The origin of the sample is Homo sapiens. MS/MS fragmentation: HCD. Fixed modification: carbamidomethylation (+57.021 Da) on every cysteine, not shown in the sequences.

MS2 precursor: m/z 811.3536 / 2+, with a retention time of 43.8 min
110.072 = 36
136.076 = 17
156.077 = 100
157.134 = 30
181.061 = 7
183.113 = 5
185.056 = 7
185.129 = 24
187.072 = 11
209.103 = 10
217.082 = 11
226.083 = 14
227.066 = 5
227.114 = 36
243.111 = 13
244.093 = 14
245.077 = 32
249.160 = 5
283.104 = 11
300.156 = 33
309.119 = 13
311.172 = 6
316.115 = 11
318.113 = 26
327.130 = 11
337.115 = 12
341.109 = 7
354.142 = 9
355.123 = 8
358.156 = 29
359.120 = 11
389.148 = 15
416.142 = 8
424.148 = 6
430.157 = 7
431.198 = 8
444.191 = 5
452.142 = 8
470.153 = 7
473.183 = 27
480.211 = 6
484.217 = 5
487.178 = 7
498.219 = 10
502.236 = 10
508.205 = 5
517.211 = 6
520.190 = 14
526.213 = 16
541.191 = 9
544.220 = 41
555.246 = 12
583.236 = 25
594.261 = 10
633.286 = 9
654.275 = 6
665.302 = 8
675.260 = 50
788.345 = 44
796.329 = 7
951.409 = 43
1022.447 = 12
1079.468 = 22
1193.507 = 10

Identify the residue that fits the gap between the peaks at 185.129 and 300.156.
Taking the difference yields 115.027, in agreement with aspartate (D), residue mass 115.027.

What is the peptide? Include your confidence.
IADENGAYLMADMAH
Probability correct: 99%

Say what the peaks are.
y1 = 156.077; y2 = 227.114; y3 = 358.156; y4 = 473.183; y5 = 544.220; y6 = 675.260; y7 = 788.345; y8 = 951.409; y9 = 1022.447; y10 = 1079.468; y11 = 1193.507; b2 = 185.129; b3 = 300.156; y2-H2O = 209.103; b5-NH3 = 526.213; b6-NH3 = 583.236; b7-NH3 = 654.275; a2 = 157.134; internal AD = 187.072; internal DE-CO = 217.082; internal EN-H2O = 226.083; internal DE-H2O = 227.066; internal NGA = 243.111; internal EN = 244.093; internal DE = 245.077; internal ADE = 316.115; internal MAD = 318.113; internal DEN-H2O = 341.109; internal DEN = 359.120; internal ADMA = 389.148; internal DENG = 416.142; internal ADEN = 430.157; internal LMAD = 431.198; imm. H = 110.072; imm. Y = 136.076

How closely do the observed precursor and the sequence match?
Compared with the calculated m/z (811.3529), the error amounts to +0.9 ppm.

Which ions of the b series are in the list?
b2 and b3.